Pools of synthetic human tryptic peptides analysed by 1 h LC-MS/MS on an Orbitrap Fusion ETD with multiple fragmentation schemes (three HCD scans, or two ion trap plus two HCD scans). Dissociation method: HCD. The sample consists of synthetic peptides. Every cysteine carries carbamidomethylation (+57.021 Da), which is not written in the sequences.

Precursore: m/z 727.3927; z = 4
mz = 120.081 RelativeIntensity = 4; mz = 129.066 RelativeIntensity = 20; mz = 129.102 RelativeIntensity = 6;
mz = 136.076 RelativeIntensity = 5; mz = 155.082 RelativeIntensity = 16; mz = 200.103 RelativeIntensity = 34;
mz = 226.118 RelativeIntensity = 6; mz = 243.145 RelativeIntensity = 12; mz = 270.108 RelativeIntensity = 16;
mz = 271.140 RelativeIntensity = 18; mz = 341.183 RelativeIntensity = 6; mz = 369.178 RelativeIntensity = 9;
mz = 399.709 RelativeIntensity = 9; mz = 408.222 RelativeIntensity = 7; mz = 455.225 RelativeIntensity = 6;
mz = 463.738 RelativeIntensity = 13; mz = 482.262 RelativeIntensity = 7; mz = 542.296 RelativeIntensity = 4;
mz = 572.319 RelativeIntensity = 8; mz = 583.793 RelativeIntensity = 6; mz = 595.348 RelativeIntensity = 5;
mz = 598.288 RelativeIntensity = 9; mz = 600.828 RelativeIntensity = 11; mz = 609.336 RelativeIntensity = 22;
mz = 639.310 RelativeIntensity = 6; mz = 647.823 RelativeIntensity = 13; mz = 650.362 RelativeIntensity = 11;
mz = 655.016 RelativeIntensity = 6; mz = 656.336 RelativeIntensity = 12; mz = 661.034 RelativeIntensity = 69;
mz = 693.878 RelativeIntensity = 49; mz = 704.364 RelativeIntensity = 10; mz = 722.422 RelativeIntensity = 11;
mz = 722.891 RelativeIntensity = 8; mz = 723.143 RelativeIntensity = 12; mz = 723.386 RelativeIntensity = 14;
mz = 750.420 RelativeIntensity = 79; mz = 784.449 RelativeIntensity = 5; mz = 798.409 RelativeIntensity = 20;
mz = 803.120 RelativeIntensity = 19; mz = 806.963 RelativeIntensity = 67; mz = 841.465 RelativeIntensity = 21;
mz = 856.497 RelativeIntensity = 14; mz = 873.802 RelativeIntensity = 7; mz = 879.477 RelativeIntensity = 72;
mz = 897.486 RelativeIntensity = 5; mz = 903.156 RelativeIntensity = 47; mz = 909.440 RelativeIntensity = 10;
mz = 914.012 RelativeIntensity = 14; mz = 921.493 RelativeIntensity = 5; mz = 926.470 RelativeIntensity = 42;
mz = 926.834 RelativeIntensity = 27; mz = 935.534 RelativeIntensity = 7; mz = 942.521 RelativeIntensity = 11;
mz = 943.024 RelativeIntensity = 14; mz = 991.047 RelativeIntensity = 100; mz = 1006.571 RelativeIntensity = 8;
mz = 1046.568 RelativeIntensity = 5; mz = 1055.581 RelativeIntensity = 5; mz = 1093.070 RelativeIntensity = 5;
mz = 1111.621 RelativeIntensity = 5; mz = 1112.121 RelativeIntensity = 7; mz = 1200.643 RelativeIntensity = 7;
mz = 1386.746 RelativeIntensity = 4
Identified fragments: 609.34 is y5; 722.42 is y6; 935.53 is y8; 1006.57 is y9; 572.32 is y10^2+; 1200.64 is y11; 600.83 is y11^2+; 650.36 is y12^2+; 1386.75 is y13; 693.88 is y13^2+; 750.42 is y14^2+; 806.96 is y15^2+; 856.50 is y16^2+; 914.01 is y17^2+; 942.52 is y18^2+; 991.05 is y19^2+; 661.03 is y19^3+; 1111.62 is y21^2+; 803.12 is y23^3+; 841.47 is y24^3+; 879.48 is y25^3+; 903.16 is y26^3+; 926.83 is y27^3+; 129.07 is b2; 200.10 is b3; 271.14 is b4; 798.41 is b9; 399.71 is b9^2+; 926.47 is b10; 463.74 is b10^2+; 598.29 is b13^2+; 647.82 is b14^2+; 704.36 is b15^2+; 1093.07 is b23^2+; 1046.57 is y20-NH3^2+; 909.44 is b10-NH3; 455.23 is b10-NH3^2+; 639.31 is b14-NH3^2+; 243.15 is a4; 722.89 is prec-H2O^4+; 723.14 is prec-NH3^4+; 155.08 is int. PG; 226.12 is int. QP; 270.11 is int. PGD; 369.18 is int. PGDV; 482.26 is int. PGDVL; 595.35 is int. PGDVLI; 136.08 is immonium Y; 943.02 is y18^2+ 13C; 1112.12 is y21^2+ 13C
Top hit: GAAANDGKLQPGDVLISVGHANVLGYTLR
Reliability: very high
Modifications: none
Elemental formula: C127H208N38O40
Calculated monoisotopic mass: 2905.5410 Da
Precursor error: +0.2 ppm
Explained intensity: 92%